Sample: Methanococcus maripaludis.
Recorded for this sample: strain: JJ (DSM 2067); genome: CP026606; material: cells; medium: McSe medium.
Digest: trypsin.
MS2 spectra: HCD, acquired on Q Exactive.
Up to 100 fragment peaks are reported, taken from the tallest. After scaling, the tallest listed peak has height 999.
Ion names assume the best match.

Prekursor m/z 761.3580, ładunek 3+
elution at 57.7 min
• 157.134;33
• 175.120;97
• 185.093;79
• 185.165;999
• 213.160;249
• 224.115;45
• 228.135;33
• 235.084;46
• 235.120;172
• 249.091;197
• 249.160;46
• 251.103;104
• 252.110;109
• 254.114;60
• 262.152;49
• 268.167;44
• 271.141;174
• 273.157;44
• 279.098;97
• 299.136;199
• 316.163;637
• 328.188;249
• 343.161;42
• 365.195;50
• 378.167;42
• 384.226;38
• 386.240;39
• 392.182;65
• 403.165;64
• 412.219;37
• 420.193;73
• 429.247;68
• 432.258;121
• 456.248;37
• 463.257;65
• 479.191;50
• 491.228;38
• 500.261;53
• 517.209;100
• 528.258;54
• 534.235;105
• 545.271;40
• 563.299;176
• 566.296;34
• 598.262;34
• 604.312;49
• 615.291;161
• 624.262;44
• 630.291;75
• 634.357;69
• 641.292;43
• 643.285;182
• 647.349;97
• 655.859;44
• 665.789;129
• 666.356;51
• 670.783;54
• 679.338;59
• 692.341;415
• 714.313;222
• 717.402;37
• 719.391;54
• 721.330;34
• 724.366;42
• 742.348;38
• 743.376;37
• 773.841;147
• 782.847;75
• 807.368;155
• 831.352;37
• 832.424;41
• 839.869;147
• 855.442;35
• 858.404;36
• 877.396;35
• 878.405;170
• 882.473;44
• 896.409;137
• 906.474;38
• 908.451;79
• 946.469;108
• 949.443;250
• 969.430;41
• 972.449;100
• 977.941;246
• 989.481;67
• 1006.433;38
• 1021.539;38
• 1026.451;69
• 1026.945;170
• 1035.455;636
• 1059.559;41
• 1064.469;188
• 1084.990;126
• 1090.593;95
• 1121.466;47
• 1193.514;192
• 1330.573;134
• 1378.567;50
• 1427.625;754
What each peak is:
- 175.120: y1
- 262.152: y2
- 432.258: y4
- 563.299: y5
- 692.341: y6
- 807.368: y7
- 878.405: y8
- 949.443: y9
- 1064.469: y10
- 1193.514: y11
- 1330.573: y12
- 665.789: y12²⁺
- 1427.625: y13
- 714.313: y13²⁺
- 782.847: y14²⁺
- 839.869: y15²⁺
- 896.409: y16²⁺
- 977.941: y17²⁺
- 1035.455: y18²⁺
- 1084.990: y19²⁺
- 213.160: b2
- 328.188: b3
- 855.442: b7
- 773.841: y14-H2O²⁺
- 831.352: y15-NH3²⁺
- 969.430: y17-NH3²⁺
- 1026.451: y18-H2O²⁺
- 1026.945: y18-NH3²⁺
- 185.165: a2
- 224.115: internal NH-CO
- 228.135: internal LN
- 235.120: internal HP
- 251.103: internal DY-CO
- 252.110: internal NH
- 279.098: internal DY
- 365.195: internal LNH
- 378.167: internal VDY
- 392.182: internal DYL
- 479.191: internal PHED
- 528.258: internal YLNH
Peptide matches:
  LVDYLNHPHEDAADEMGISR | 0.99
Molecular formula: C97H148N28O34S | Calculated mass: 2281.0433 Da | Intensity explained: 62% | Organism: Methanococcus maripaludis | Order not shown by the fragments: G17-I18